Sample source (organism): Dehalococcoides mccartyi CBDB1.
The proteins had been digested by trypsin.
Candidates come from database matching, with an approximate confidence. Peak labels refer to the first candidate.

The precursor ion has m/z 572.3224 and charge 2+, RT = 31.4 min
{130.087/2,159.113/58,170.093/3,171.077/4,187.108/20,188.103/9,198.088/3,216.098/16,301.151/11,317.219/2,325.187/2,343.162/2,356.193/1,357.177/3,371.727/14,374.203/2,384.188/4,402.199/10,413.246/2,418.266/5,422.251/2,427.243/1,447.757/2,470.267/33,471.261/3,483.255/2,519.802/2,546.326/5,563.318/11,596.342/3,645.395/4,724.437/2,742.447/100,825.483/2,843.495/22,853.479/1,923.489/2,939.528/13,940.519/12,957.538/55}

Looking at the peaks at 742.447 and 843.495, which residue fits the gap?
Between the peaks lies a gap of 101.048, matching threonine (T), for which the residue mass is 101.048.

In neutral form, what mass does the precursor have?
It is 1142.630 Da, since (m/z − 1.00728) × 2 gives that value.

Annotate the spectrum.
- 317.219: y3
- 418.266: y4
- 546.326: y5
- 645.395: y6
- 742.447: y7
- 371.727: y7++
- 843.495: y8
- 422.251: y8++
- 957.538: y9
- 187.108: b2
- 301.151: b3
- 402.199: b4
- 130.087: y1-NH3
- 724.437: y7-H2O
- 825.483: y8-H2O
- 413.246: y8-H2O++
- 939.528: y9-H2O
- 940.519: y9-NH3
- 470.267: y9-H2O++
- 519.802: y10-H2O++
- 384.188: b4-H2O
- 159.113: a2
- 374.203: a4
- 563.318: parent-H2O++
- 188.103: NT-CO internal
- 198.088: NT-H2O internal
- 216.098: NT internal
- 325.187: PVQ internal
- 483.255: PVQTG internal
- 596.342: PVQTGI internal

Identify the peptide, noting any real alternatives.
SVNTPVQTGIK (99%)

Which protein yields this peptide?
ATP synthase subunit alpha (atpA, Q3ZZT9), residues 141 to 151.

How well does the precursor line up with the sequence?
Theoretical m/z 572.3220; mass error +0.6 ppm.